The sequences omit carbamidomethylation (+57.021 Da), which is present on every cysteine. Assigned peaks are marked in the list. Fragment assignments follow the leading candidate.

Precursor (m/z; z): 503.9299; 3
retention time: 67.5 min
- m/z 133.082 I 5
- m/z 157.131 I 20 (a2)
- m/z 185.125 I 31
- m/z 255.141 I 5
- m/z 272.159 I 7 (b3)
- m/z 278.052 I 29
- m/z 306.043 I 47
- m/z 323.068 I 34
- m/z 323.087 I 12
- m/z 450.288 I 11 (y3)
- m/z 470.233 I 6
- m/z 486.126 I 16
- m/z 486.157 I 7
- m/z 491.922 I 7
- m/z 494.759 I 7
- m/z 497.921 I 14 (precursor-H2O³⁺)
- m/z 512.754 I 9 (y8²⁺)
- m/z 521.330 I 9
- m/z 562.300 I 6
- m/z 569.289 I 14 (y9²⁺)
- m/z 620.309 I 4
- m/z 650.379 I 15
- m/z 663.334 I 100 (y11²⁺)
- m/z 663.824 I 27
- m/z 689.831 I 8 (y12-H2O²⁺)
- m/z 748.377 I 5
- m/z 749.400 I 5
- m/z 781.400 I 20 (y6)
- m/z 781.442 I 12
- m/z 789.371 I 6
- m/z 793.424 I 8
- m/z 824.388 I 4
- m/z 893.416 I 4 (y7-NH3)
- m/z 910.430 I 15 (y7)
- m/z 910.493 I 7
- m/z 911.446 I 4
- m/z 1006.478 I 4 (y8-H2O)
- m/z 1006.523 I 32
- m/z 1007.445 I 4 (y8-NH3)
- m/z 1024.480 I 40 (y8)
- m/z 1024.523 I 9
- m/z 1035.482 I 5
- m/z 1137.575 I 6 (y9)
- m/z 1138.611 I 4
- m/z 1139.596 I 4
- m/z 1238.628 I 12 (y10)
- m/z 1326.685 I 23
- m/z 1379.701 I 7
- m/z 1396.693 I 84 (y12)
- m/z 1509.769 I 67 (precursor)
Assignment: IASTLNEMEAFKR - confident
Modifications: none
Chemical formula: C65H108N18O21S
Precursor mass error: +1.4 ppm
Matched intensity: 52%
Bond coverage: 8 of 12
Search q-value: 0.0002
From protein: maleylacetoacetate isomerase (D915_006391, A0A4E0RPJ8)
Organism: Fasciola hepatica
Order not fixed by the main ion series: M8-A10, F11-R13

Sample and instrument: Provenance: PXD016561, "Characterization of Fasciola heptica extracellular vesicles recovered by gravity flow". The material is from Fasciola hepatica. The study characterises the protein cargo of extracellular vesicles released in vitro by adult Fasciola hepatica and isolated by a gravity flow dialysis method, comparing it with vesicles from differential centrifugation, and tests their immunomodulatory effects on murine dendritic cells. The deposited data are a shotgun proteomics identification of the gravity-flow vesicles. Sample details: material: extracellular vesicles from excretory-secretory products; time: adult stage, 5 h culture; extract: gravity flow dialysis isolation. Cleavage enzyme: trypsin.